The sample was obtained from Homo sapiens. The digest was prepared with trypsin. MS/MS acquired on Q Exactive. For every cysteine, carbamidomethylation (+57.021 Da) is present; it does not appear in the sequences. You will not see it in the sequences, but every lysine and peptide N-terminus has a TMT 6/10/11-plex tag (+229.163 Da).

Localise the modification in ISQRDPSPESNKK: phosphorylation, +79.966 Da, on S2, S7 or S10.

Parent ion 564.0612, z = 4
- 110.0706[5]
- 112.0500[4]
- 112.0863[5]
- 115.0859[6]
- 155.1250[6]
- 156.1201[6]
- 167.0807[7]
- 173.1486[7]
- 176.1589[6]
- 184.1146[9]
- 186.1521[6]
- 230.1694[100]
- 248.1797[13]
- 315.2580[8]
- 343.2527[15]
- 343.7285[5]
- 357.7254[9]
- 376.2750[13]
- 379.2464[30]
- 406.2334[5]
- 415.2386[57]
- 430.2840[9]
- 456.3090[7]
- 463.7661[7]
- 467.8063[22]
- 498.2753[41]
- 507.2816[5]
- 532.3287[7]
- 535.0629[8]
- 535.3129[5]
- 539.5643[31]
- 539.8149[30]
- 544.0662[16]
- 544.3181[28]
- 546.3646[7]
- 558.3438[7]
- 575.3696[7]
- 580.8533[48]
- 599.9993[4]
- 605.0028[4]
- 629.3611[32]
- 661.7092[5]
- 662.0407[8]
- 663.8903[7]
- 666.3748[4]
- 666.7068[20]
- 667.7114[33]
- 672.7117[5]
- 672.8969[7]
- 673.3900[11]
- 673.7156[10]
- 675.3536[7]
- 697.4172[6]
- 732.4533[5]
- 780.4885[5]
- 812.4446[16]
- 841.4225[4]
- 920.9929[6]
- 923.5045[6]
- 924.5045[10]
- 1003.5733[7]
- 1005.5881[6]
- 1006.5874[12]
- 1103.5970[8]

The evidence from y4++ at 467.8063, y5++ at 532.3287 and y6++ at 580.8533 fits S7 and not S10. The modification must be on S7, not on S2, to fit b4++ at 357.7254, b5++ at 415.2386 and b2 at 430.2840. It is on S7, making the peptide ISQRDPS[Phospho]PESNKK.

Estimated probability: 0.99
Labelled peaks:
y1 376.2750
y4++ 467.8063
y5++ 532.3287
y6++ 580.8533
b1 343.2527
b2 430.2840
b3 558.3438
b4++ 357.7254
b5++ 415.2386
b6++ 463.7661
y8-H3PO4++ 663.8903
b4-NH3 697.4172
b5-NH3 812.4446
b5-H2O++ 406.2334
b7-H3PO4++ 498.2753
a1 315.2580
p-H3PO4++++ 539.5643
imm. R-NH3 112.0863
whole tag 230.1694
p-H3PO4++++ 13C 539.8149